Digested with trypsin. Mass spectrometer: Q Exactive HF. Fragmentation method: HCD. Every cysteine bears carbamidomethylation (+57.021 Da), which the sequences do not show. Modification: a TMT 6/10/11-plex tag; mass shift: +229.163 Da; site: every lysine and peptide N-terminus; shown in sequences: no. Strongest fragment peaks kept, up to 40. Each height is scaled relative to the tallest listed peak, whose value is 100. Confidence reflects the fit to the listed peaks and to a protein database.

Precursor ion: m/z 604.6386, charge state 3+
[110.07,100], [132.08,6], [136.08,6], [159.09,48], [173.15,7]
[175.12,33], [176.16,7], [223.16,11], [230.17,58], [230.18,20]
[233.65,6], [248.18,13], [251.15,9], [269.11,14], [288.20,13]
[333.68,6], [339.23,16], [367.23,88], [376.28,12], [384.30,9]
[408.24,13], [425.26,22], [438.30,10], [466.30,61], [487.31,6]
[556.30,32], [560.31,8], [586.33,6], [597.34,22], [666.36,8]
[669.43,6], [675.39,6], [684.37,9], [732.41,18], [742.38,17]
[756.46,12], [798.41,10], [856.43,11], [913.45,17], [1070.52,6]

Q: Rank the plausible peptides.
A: HVMSNTGNWMHIR
Match probability: 99%

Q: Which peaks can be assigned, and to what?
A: [(110.07, "Imm-H"), (367.23, "b1"), (466.30, "b2"), (230.17, "cleaved tag"), (159.09, "Imm-W"), (175.12, "y1"), (556.30, "y4"), (597.34, "b3"), (425.26, "y3"), (913.45, "y7"), (742.38, "y5"), (339.23, "a1"), (269.11, "internal-MH"), (288.20, "y2"), (408.24, "y3-NH3"), (223.16, "internal-HI-CO"), (856.43, "y6"), (438.30, "a2"), (798.41, "b5"), (251.15, "internal-HI"), (684.37, "b4"), (666.36, "b4-H2O"), (233.65, "b2++"), (333.68, "b4-H2O++"), (1070.52, "b8")]

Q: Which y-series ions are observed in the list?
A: y1, y2, y3, y4, y5, y6 and y7.

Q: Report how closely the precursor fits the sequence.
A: Theoretical m/z 604.6380; mass error +1.0 ppm.

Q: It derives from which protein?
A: Nucleoporin NUP35 (NUP35, Q8NFH5), residues 202 to 214.

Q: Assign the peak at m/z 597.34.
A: The identity of the m/z 597.34 peak is b3: the first 3 residues (HVM), charge 1+.